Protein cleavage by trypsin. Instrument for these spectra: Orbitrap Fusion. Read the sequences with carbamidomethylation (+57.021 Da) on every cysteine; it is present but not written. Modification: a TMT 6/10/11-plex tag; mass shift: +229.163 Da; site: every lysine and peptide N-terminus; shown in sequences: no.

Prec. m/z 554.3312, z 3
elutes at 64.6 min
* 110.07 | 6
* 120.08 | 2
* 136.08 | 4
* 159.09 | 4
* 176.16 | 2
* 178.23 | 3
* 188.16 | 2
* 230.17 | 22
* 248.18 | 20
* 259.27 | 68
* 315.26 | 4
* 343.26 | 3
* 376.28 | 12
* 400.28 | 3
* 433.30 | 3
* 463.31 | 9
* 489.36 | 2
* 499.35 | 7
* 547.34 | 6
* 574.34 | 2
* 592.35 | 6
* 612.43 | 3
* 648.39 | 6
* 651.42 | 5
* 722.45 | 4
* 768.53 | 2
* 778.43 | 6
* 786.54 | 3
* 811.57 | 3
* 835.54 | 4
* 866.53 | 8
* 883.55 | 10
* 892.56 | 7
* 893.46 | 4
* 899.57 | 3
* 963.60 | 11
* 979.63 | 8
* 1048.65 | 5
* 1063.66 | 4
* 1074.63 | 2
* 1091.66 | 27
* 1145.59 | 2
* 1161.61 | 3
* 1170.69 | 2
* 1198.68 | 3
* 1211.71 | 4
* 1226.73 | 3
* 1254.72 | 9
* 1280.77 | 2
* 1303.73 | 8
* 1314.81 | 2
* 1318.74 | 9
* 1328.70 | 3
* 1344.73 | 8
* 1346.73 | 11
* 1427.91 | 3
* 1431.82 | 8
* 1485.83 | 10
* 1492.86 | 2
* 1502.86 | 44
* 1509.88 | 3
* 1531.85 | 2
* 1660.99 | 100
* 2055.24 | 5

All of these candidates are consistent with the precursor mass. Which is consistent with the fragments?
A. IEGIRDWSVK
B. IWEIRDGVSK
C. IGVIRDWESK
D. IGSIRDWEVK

C

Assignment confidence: confident, 99%
Fragment annotation:
Imm-W	159.09
cleaved tag	230.17
a1	315.26
b1	343.26
y1	376.28
b2	400.28
y2	463.31
b3	499.35
y3-H2O	574.34
y3	592.35
b4	612.43
b5	768.53
y4	778.43
b6-NH3	866.53
b6	883.55
y5	893.46
a8	1170.69
b8	1198.68
y9	1318.74
precursor	1660.99